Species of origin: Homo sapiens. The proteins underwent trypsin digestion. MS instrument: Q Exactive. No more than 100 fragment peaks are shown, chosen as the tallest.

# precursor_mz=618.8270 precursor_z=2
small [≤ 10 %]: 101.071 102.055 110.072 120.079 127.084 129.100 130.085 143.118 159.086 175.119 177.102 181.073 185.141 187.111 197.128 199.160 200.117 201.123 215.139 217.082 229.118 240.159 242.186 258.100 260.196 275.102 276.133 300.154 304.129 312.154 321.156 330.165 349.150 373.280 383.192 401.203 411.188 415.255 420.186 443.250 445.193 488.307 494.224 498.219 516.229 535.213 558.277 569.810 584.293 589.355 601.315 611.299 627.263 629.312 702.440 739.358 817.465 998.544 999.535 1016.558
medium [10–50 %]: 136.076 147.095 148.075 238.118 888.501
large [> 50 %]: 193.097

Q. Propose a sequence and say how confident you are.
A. (cam)-YQADITDLLK 90%

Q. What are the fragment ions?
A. {"imm Q": 101.071, "y(1)-NH3": 130.085, "imm Y": 136.076, "a(1)": 193.097, "int(IT-H2O)": 197.128, "int(DI-CO)": 201.123, "int(IT)": 215.139, "int(TD)": 217.082, "int(DI)": 229.118, "y(2)-H2O": 242.186, "y(2)": 260.196, "int(ADI)": 300.154, "int(DIT-H2O)": 312.154, "a(2)": 321.156, "int(DIT)": 330.165, "b(2)": 349.150, "y(3)": 373.280, "int(ADIT)": 401.203, "b(3)": 420.186, "int(ITDL)": 443.250, "int(DITD)": 445.193, "y(4)": 488.307, "b(4)": 535.213, "y(5)": 589.355, "y(6)": 702.440, "y(7)": 817.465, "y(8)": 888.501, "y(9)-H2O": 998.544, "y(9)-NH3": 999.535, "y(9)": 1016.558}

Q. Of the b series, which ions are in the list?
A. b2, b3 and b4.

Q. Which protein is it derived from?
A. Metastasis-associated protein MTA1 (MTA1, Q13330), residues 173 to 182.